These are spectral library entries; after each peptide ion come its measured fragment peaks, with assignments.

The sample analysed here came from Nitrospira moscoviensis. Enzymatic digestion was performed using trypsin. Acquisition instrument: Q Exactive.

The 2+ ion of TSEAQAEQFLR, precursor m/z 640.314
[
- 89.071;3
- 98.060;6
- 101.071;17 immonium Q
- 102.055;48 immonium E
- 116.071;14
- 120.080;3 immonium F
- 127.050;9
- 129.065;6
- 129.102;4
- 130.050;5
- 130.087;4
- 143.081;17
- 147.077;3
- 148.877;3
- 155.081;9
- 158.092;4 y1-NH3
- 159.075;3
- 161.091;51 a2
- 170.092;3
- 171.075;52 b2-H2O
- 173.092;7 internal-EA-CO
- 175.118;50 y1
- 183.076;20 internal-EA-H2O
- 189.086;58 b2
- 189.102;4
- 199.070;15 internal-SE-H2O
- 200.101;18 internal-AQ
- 201.086;13 internal-EA
- 209.039;3
- 213.086;2
- 217.082;19 internal-SE
- 218.113;3
- 238.082;4
- 240.096;4 internal-EQ-H2O
- 244.164;3
- 256.091;8
- 258.106;4 internal-EQ
- 270.107;9 internal-SEA-H2O
- 271.138;4 internal-AQA
- 271.172;4 y2-NH3
- 272.124;4
- 282.108;5
- 284.125;5
- 288.118;11 internal-SEA
- 288.201;19 y2
- 300.117;51 b3-H2O
- 311.133;16 internal-EAQ-H2O
- 312.118;4
- 318.128;27 b3
- 329.144;6 internal-EAQ
- 353.145;5
- 371.153;13 b4-H2O
- 389.167;11 b4
- 406.190;4
- 418.245;5 y3-NH3
- 435.270;18 y3
- 437.230;12 y7-H2O^2
- 440.169;3
- 455.181;3
- 499.214;3 b5-H2O
- 546.299;6 y4-NH3
- 563.327;37 y4
- 589.304;3
- 674.352;4 y5-H2O
- 692.370;49 y5
- 746.374;4 y6-NH3
- 763.405;100 y6
- 836.172;4
- 873.452;13 y7-H2O
- 874.440;21 y7-NH3
- 875.429;6
- 876.419;3
- 891.303;3
- 891.463;48 y7
- 893.458;5
- 896.391;3
- 927.454;6
- 945.476;5 y8-NH3
- 962.499;60 y8
- 1073.526;5 y9-H2O
- 1091.540;23 y9
- 1178.554;4
- 1197.448;3
]
Assignment confidence: 99%